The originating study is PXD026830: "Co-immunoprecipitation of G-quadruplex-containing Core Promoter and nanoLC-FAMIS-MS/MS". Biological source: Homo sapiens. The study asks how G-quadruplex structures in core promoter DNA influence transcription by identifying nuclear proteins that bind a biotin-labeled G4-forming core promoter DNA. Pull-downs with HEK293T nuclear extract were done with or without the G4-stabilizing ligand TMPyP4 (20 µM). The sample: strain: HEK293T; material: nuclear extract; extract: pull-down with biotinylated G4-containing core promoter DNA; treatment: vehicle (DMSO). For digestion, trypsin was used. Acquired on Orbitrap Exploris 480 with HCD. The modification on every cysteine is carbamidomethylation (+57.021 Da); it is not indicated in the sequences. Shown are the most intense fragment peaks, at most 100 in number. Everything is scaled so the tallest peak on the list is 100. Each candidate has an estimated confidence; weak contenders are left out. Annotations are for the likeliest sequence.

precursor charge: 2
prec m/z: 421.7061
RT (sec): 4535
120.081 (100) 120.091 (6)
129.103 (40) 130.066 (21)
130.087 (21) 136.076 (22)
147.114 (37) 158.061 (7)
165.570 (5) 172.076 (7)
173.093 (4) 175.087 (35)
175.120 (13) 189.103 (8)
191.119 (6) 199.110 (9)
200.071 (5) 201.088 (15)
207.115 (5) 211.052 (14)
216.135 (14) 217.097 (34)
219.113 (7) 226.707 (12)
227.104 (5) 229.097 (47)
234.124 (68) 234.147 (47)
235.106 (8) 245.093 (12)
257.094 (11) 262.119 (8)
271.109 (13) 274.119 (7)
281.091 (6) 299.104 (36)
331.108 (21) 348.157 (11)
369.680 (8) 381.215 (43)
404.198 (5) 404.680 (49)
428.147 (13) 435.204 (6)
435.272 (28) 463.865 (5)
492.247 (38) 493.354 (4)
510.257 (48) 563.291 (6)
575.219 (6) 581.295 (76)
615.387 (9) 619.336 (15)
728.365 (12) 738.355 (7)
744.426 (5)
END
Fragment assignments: 147.114 (y1); 234.147 (y2); 381.215 (y3); 510.257 (y4); 581.295 (y5); 728.365 (y6); 262.119 (b2); 129.103 (y1-18); 130.087 (y1-17); 216.135 (y2-18); 492.247 (y4-18); 245.093 (b2-17); 234.124 (a2); 173.093 (int(AE-28)); 191.119 (int(FA-28)); 201.088 (int(AE)); 219.113 (int(FA)); 348.157 (int(FAE)); 120.081 (imm. F)
Ranking:
1) NFAEFSK	99%
Modified residues: none | Chemical formula: C39H55N9O12 | Monoisotopic mass: 841.3970 Da | Mass error: +0.7 ppm | Observed mass: 841.398 Da